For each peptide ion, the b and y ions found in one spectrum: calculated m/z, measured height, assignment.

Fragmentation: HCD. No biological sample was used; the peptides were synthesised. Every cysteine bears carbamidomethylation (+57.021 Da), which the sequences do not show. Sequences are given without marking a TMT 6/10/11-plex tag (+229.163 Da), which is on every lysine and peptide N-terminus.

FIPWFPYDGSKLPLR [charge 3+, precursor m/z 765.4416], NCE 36
175.1190 Th / 100.0 (y_1+)
288.2030 Th / 1.0 (y_2+)
377.2386 Th / 60.0 (b_1+)
385.2558 Th / 10.0 (y_3+)
428.3025 Th / 1.0 (y_5++)
490.3227 Th / 75.0 (b_2+)
498.3398 Th / 3.0 (y_4+)
500.3293 Th / 65.0 (y_7++)
557.8427 Th / 3.0 (y_8++)
587.3754 Th / 4.0 (b_3+)
639.3744 Th / 1.0 (y_9++)
687.9008 Th / 30.0 (y_10++)
761.4350 Th / 13.0 (y_11++)
773.4548 Th / 25.0 (b_4+)
854.4746 Th / 4.0 (y_12++)
898.9924 Th / 2.0 (b_11++)
903.0010 Th / 39.0 (y_13++)
920.5232 Th / 16.0 (b_5+)
942.6298 Th / 1.0 (y_6+)
955.5345 Th / 3.0 (b_12++)
959.5430 Th / 4.0 (y_14++)
999.6512 Th / 17.0 (y_7+)
1060.6029 Th / 3.0 (b_14++)
1114.6782 Th / 7.0 (y_8+)
1277.7415 Th / 6.0 (y_9+)
1295.6663 Th / 5.0 (b_8+)
1374.7943 Th / 36.0 (y_10+)
1521.8627 Th / 3.0 (y_11+)

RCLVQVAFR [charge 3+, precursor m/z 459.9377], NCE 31
175.1190 Th / 75.0 (y_1+)
193.6393 Th / 16.0 (b_1++)
197.1159 Th / 1.0 (y_3++)
246.6501 Th / 2.0 (y_4++)
273.6546 Th / 27.0 (b_2++)
310.6794 Th / 3.0 (y_5++)
322.1874 Th / 14.0 (y_2+)
330.1967 Th / 20.0 (b_3++)
360.2136 Th / 1.0 (y_6++)
379.7309 Th / 24.0 (b_4++)
386.2713 Th / 4.0 (b_1+)
393.2245 Th / 48.0 (y_3+)
443.7602 Th / 87.0 (b_5++)
492.2929 Th / 57.0 (y_4+)
493.2943 Th / 76.0 (b_6++)
528.8129 Th / 100.0 (b_7++)
546.3019 Th / 1.0 (b_2+)
602.3471 Th / 37.0 (b_8++)
620.3515 Th / 75.0 (y_5+)
659.3860 Th / 4.0 (b_3+)
719.4199 Th / 19.0 (y_6+)
758.4545 Th / 6.0 (b_4+)
832.5040 Th / 12.0 (y_7+)
886.5130 Th / 6.0 (b_5+)
985.5814 Th / 2.0 (b_6+)
992.5346 Th / 6.0 (y_8+)
1056.6185 Th / 6.0 (b_7+)

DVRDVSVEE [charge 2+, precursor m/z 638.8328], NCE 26
148.0604 Th / 8.0 (y_1+)
277.1030 Th / 9.0 (y_2+)
345.1971 Th / 48.0 (b_1+)
358.2004 Th / 47.0 (b_4++)
376.1714 Th / 3.0 (y_3+)
407.7346 Th / 10.0 (b_5++)
451.2507 Th / 14.0 (b_6++)
500.7849 Th / 24.0 (b_7++)
562.2719 Th / 7.0 (y_5+)
565.3062 Th / 100.0 (b_8++)
715.3936 Th / 7.0 (b_4+)
932.4683 Th / 21.0 (y_8+)
1000.5625 Th / 5.0 (b_7+)

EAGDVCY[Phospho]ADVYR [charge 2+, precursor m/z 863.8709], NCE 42
175.1190 Th / 76.0 (y_1+)
338.1823 Th / 24.0 (y_2+)
359.2128 Th / 50.0 (b_1+)
430.2499 Th / 19.0 (b_2+)
437.2507 Th / 100.0 (y_3+)
487.2714 Th / 11.0 (b_3+)
552.2776 Th / 8.0 (y_4+)
602.2983 Th / 88.0 (b_4+)
623.3148 Th / 5.0 (y_5+)
701.3668 Th / 34.0 (b_5+)
861.3974 Th / 20.0 (b_6+)
866.3444 Th / 3.0 (y_6+)
1026.3750 Th / 2.0 (y_7+)
1104.4270 Th / 3.0 (b_7+)
1125.4435 Th / 15.0 (y_8+)
1175.4641 Th / 3.0 (b_8+)
1240.4705 Th / 2.0 (y_9+)
1290.4911 Th / 11.0 (b_9+)
1297.4918 Th / 3.0 (y_10+)
1368.5291 Th / 3.0 (y_11+)
1552.6228 Th / 2.0 (b_11+)